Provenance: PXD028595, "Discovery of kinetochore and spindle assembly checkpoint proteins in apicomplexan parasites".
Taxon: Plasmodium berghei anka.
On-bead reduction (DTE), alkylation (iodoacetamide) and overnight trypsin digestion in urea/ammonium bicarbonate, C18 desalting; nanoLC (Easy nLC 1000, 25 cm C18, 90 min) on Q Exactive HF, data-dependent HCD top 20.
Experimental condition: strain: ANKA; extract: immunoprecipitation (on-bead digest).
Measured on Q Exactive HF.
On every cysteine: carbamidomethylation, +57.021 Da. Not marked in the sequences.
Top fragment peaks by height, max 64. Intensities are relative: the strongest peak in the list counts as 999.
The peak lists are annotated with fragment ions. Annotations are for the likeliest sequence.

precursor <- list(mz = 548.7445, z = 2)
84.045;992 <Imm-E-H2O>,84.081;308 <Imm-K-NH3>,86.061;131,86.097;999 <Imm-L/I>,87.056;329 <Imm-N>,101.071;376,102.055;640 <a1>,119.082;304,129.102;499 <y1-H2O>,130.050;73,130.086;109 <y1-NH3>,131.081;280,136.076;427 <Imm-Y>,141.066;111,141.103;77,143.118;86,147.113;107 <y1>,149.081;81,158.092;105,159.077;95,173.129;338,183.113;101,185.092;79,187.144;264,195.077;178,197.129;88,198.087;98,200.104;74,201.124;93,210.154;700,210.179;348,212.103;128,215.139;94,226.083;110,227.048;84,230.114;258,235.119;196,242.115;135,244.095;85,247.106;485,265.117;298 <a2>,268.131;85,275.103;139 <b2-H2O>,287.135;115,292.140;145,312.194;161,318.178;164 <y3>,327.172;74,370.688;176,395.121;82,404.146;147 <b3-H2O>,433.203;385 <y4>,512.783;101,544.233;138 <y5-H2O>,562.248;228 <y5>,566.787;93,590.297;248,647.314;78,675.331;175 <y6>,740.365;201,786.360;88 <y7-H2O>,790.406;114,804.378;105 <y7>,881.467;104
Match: EYELEN[Deamidated]GNK
Probability: 98%
Modifications: deamidation on N6; Chemical formula: C46H69N11O20; Error: +2.2 ppm; Matched intensity: 46%; Bonds covered: 6 of 8; Residues the ladder does not order: E1-Y2, G7-N8